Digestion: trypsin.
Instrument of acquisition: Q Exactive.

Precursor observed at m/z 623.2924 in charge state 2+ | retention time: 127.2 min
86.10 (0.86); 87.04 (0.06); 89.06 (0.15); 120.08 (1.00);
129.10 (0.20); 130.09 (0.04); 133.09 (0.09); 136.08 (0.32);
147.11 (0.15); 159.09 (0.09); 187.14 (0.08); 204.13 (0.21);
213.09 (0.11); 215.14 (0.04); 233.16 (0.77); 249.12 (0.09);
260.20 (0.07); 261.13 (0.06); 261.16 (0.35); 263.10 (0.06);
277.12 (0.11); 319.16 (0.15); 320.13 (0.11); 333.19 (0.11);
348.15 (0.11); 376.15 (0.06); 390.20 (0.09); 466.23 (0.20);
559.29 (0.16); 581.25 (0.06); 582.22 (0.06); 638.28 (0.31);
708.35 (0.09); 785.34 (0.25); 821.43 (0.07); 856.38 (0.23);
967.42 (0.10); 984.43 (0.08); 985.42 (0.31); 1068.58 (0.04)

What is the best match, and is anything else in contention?
LFEAFGDFDGK
Probability: 99%

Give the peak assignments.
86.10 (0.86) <Imm-L/I>; 87.04 (0.06) <unassigned>; 89.06 (0.15) <unassigned>; 120.08 (1.00) <Imm-F>;
129.10 (0.20) <y1-H2O>; 130.09 (0.04) <y1-NH3>; 133.09 (0.09) <unassigned>; 136.08 (0.32) <unassigned>;
147.11 (0.15) <y1>; 159.09 (0.09) <unassigned>; 187.14 (0.08) <unassigned>; 204.13 (0.21) <y2>;
213.09 (0.11) <unassigned>; 215.14 (0.04) <unassigned>; 233.16 (0.77) <a2>; 249.12 (0.09) <internal FE-CO>;
260.20 (0.07) <unassigned>; 261.13 (0.06) <unassigned>; 261.16 (0.35) <b2>; 263.10 (0.06) <internal DF>;
277.12 (0.11) <internal FE>; 319.16 (0.15) <y3>; 320.13 (0.11) <internal FGD>; 333.19 (0.11) <unassigned>;
348.15 (0.11) <internal FEA>; 376.15 (0.06) <unassigned>; 390.20 (0.09) <b3>; 466.23 (0.20) <y4>;
559.29 (0.16) <unassigned>; 581.25 (0.06) <y5>; 582.22 (0.06) <unassigned>; 638.28 (0.31) <y6>;
708.35 (0.09) <unassigned>; 785.34 (0.25) <y7>; 821.43 (0.07) <unassigned>; 856.38 (0.23) <y8>;
967.42 (0.10) <y9-H2O>; 984.43 (0.08) <unassigned>; 985.42 (0.31) <y9>; 1068.58 (0.04) <unassigned>

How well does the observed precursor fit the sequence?
Theory gives m/z 623.2930; the error is then -0.9 ppm.

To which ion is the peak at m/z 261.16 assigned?
The ion observed at m/z 261.16 is b2. It represents the first 2 residues (LF), charge 1+.

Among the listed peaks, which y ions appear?
y1, y2, y3, y4, y5, y6, y7, y8 and y9.

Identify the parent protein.
Transaminated amino acid decarboxylase (ARO10, Q06408), residues 566 to 576.